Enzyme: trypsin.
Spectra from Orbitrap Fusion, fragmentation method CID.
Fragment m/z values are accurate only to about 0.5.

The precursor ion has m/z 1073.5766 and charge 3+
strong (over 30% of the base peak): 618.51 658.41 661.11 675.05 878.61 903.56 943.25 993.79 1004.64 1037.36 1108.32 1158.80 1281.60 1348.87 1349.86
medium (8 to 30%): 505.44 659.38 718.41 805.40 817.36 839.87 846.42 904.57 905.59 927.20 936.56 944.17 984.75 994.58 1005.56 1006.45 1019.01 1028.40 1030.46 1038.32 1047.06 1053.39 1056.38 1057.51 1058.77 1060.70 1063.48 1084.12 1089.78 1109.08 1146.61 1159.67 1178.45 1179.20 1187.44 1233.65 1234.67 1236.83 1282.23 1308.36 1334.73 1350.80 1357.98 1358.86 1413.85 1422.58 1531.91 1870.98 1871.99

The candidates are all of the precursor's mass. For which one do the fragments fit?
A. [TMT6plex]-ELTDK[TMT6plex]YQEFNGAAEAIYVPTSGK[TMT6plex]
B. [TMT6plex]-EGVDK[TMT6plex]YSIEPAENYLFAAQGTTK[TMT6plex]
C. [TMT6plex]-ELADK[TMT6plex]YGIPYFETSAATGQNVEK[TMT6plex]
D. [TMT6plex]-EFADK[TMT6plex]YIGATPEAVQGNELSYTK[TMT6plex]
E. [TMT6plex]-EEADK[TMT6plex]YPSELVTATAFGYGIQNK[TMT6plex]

Which one? C, [TMT6plex]-ELADK[TMT6plex]YGIPYFETSAATGQNVEK[TMT6plex].

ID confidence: 99%
Annotated peaks:
505.44 y(2)
718.41 y(4)
846.42 y(5)
903.56 y(6)
1004.64 y(7)
1146.61 y(9)
1233.65 y(10)
1334.73 y(11)
1870.98 y(15)
1281.60 y(19)^2
658.41 b(4)
618.51 b(7)^2
1348.87 b(8)
675.05 b(8)^2
878.61 b(11)^2
943.25 b(12)^2
993.79 b(13)^2
1037.36 b(14)^2
1108.32 b(16)^2
1158.80 b(17)^2
1187.44 b(18)^2
1308.36 b(20)^2
1357.98 b(21)^2
927.20 y(15)-H2O^2
984.75 b(13)-H2O^2
1422.58 b(22)^2 or y(22)-NH3^2
659.38 b(4) iso1
904.57 y(6) iso1
1005.56 y(7) iso1
1349.86 b(8) iso1
1871.99 y(15) iso1